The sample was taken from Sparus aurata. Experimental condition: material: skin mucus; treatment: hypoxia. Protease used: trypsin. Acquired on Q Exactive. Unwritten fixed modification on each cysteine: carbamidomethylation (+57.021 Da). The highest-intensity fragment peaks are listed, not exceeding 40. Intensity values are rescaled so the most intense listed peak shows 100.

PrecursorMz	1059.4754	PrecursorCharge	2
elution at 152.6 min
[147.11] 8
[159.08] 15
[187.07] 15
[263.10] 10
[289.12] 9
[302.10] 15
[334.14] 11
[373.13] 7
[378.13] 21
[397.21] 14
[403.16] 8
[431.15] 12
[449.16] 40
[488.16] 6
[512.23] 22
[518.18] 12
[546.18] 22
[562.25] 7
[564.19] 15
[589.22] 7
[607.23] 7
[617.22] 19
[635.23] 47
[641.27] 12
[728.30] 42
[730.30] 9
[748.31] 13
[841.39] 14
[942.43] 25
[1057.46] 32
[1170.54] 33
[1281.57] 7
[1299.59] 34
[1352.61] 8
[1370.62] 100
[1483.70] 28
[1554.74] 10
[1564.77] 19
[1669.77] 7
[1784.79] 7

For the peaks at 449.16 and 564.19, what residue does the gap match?
The difference is 115.03, which corresponds to aspartate (D), residue mass 115.03.

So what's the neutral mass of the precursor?
2116.936 Da; that is (m/z − 1.00728) times 2.

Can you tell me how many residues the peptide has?
Residues: 19.

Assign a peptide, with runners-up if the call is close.
N[+0.9840]AFDDAIAELDTLSEDSYK [confident]

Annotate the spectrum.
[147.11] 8 y1+
[159.08] 15 a2+
[187.07] 15 b2+
[263.10] 10 int. FD
[289.12] 9 unknown
[302.10] 15 int. DDA
[334.14] 11 b3+
[373.13] 7 unknown
[378.13] 21 int. FDD
[397.21] 14 y3+
[403.16] 8 unknown
[431.15] 12 b4-H2O+
[449.16] 40 b4+
[488.16] 6 unknown
[512.23] 22 y4+
[518.18] 12 unknown
[546.18] 22 b5-H2O+
[562.25] 7 unknown
[564.19] 15 b5+
[589.22] 7 unknown
[607.23] 7 a6+
[617.22] 19 b6-H2O+
[635.23] 47 b6+
[641.27] 12 y5+
[728.30] 42 y6+
[730.30] 9 b7-H2O+
[748.31] 13 b7+
[841.39] 14 y7+
[942.43] 25 y8+
[1057.46] 32 y9+
[1170.54] 33 y10+
[1281.57] 7 y11-H2O+
[1299.59] 34 y11+
[1352.61] 8 y12-H2O+
[1370.62] 100 y12+
[1483.70] 28 y13+
[1554.74] 10 y14+
[1564.77] 19 unknown
[1669.77] 7 y15+
[1784.79] 7 y16+

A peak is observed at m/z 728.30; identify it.
m/z 728.30, ion y6+, the last 6 residues (SEDSYK), charge 1+.

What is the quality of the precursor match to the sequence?
That is an error of +1.8 ppm, since the calculated m/z is 1059.4735.

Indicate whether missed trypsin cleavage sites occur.
None.